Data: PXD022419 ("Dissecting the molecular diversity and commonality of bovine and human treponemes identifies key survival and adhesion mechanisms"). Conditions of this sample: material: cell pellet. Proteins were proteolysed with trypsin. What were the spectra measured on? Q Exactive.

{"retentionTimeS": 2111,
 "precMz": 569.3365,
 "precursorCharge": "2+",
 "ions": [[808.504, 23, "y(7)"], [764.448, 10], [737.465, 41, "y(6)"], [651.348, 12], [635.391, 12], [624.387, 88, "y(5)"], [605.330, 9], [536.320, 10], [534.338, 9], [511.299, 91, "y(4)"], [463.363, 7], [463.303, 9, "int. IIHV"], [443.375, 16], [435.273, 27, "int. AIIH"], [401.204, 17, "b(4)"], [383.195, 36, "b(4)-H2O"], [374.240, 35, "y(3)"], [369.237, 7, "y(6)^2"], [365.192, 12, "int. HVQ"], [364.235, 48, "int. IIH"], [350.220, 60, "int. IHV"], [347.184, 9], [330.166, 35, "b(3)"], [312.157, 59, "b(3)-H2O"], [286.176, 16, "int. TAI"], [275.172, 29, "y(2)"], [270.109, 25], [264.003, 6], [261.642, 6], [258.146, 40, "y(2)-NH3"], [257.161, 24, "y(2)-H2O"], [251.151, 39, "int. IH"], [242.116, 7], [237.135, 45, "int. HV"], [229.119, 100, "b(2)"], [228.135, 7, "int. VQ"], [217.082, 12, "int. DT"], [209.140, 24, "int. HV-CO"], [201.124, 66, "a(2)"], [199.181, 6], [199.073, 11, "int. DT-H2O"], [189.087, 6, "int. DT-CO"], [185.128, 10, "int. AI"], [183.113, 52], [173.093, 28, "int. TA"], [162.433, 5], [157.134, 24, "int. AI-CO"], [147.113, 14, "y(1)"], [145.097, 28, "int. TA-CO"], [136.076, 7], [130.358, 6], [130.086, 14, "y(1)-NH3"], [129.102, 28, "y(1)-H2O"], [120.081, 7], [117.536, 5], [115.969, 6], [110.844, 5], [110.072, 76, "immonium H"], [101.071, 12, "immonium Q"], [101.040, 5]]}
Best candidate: LDTAIIHVQK
Reliability: 99%
Modified residues: none
Precursor mass error: +2.7 ppm
Explained intensity: 84%
Backbone bonds with an ion: 8 of 9
Residues whose order the peaks leave open: L1-D2